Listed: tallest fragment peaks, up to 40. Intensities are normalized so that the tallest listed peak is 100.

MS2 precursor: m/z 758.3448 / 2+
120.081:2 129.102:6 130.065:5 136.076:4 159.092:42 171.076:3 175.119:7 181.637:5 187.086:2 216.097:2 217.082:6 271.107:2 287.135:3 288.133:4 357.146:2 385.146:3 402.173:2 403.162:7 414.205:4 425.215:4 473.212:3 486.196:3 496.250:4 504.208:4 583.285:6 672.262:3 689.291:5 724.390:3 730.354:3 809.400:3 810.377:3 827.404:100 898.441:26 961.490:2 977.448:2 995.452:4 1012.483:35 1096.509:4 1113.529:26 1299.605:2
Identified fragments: 175.12: y1; 425.22: y3; 496.25: y4; 583.29: y5; 730.35: y6; 827.40: y7; 414.21: y7^2+; 898.44: y8; 1012.48: y9; 1113.53: y10; 1299.61: y11; 217.08: b2; 403.16: b3; 504.21: b4; 689.29: b6; 809.40: y7-18; 810.38: y7-17; 995.45: y9-17; 1096.51: y10-17; 385.15: b3-18; 486.20: b4-18; 672.26: b6-17; 216.10: int TN; 287.14: int TNA; 288.13: int WT; 473.21: int WTNA; 120.08: Imm-F; 136.08: Imm-Y; 159.09: Imm-W
Best match: TDWTNAPFSASYR (almost certain)
Elemental formula: C68H94N18O22
Monoisotopic mass: 1514.6790 Da
Precursor error: -2.6 ppm
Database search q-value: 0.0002
Taxon: Arabidopsis thaliana
Neutral mass: 1514.675 Da
Residues whose order the peaks leave open: T1-D2, S11-Y12

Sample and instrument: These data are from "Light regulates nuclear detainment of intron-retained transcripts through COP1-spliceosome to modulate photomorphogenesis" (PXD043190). The sample derives from Arabidopsis thaliana. Recorded for this sample: genotype: DCS3 overexpression (HA tag); treatment: immunoprecipitation bait DCS3 (HA tag). The sample was digested using trypsin. Fragment spectra were generated by HCD and measured on Orbitrap Fusion.